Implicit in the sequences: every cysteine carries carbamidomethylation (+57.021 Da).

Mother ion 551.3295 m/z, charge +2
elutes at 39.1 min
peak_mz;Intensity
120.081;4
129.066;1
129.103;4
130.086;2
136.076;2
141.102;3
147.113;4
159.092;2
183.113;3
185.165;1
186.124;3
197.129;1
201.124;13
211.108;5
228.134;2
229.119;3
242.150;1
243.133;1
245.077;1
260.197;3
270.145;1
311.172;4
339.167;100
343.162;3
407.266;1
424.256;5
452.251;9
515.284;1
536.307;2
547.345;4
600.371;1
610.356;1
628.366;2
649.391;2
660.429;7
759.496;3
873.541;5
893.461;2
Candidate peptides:
* DLNVISSLLK (0.99)
Molecular formula: C49H88N12O16 | Calculated monoisotopic mass: 1100.6441 Da | Matched intensity: 26% | Bonds covered: 6 of 9 | Residues the ladder does not order: D1-L2, S6-L8
Matched peaks:
- 129.103: y1-H2O
- 130.086: y1-NH3
- 147.113: y1
- 201.124: a2
- 211.108: b2-H2O
- 229.119: b2
- 260.197: y2
- 343.162: b3
- 547.345: y5
- 660.429: y6
- 759.496: y7
- 873.541: y8

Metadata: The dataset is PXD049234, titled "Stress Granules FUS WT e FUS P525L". Species: Homo sapiens. Sample conditions: material: stress granule immunoprecipitate; genotype: FUS P525L; treatment: anti-GFP pull-down (GFP-G3BP1); stress: sodium arsenite 0.5 mM. The protease here was trypsin. MS2 spectra: HCD, acquired on Orbitrap Exploris 480.